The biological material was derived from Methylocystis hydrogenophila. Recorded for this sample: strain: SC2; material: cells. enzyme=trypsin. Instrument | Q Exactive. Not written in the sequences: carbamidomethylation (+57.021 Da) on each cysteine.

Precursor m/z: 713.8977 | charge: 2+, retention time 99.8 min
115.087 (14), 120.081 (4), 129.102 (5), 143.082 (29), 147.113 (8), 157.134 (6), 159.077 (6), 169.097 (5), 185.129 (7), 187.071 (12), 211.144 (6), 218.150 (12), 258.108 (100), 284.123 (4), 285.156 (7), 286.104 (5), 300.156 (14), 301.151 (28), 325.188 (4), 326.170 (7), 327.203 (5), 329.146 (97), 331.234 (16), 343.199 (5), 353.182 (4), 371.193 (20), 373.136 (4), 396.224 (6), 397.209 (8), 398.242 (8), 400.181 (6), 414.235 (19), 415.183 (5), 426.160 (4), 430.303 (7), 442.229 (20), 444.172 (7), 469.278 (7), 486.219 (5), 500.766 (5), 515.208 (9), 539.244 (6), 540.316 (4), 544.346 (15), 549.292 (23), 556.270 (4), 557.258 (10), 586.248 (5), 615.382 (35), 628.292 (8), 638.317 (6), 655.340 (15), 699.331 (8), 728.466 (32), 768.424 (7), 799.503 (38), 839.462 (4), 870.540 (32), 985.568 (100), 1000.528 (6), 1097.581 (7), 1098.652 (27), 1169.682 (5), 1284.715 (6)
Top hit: AADAIDAAIANVLAK
How sure: very strong
Mass error: -1.3 ppm
Order not fixed by the main ion series: none
Peaks accounted for:
147.113: y(1)
218.150: y(2)
331.234: y(3)
430.303: y(4)
544.346: y(5)
615.382: y(6)
728.466: y(7)
799.503: y(8)
870.540: y(9)
985.568: y(10)
1098.652: y(11)
1169.682: y(12)
1284.715: y(13)
143.082: b(2)
258.108: b(3)
329.146: b(4)
442.229: b(5)
557.258: b(6)
628.292: b(7)
699.331: b(8)
129.102: y(1)-H2O
539.244: b(6)-H2O
115.087: a(2)
301.151: a(4)
414.235: a(5)
157.134: internal-AI-CO
159.077: internal-AD-CO
185.129: internal-AI
187.071: internal-AD
285.156: internal-ANV
300.156: internal-DAI
327.203: internal-NVL
371.193: internal-ADAI
398.242: internal-IANV
415.183: internal-DAID